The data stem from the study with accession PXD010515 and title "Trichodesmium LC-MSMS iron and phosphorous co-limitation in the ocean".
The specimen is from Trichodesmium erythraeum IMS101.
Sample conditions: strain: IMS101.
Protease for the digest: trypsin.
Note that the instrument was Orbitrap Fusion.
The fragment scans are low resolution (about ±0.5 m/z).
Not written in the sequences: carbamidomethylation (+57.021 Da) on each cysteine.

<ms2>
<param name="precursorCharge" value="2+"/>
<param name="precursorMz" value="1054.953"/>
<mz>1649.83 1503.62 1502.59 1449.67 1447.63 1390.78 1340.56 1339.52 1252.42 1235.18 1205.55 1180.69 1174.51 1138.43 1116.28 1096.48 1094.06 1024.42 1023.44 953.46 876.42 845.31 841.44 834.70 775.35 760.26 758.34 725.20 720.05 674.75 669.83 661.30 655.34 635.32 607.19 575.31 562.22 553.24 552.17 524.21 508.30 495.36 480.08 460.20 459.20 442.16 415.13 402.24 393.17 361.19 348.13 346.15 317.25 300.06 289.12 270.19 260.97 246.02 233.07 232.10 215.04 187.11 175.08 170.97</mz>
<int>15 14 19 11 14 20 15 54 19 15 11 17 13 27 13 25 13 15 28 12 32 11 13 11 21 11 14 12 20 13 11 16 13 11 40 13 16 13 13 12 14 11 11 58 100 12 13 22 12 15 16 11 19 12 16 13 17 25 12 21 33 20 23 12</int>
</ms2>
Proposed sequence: DVMNFYSNDFTNSDGLNR (near certain, 99%)
Chemical formula: C89H129N25O33S
Share of listed intensity explained: 46%
Cleavages seen: 14 of 17
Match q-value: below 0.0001
Protein: Nuclear transport factor 2 family protein (Tery_0206, Q119X9)
Neutral mass: 2107.891 Da
Peak assignments:
175.08: y1
187.11: a2
215.04: b2
289.12: y2
346.15: b3
402.24: y3
442.16: b4-H2O or y4-NH3
459.20: y4
607.19: b5
661.30: y6
758.34: y7-NH3
775.35: y7
876.42: y8
1023.44: y9
1024.42: y9 isotope
1138.43: y10
1252.42: y11
1339.52: y12
1340.56: y12 isotope
1502.59: y13
1503.62: y13 isotope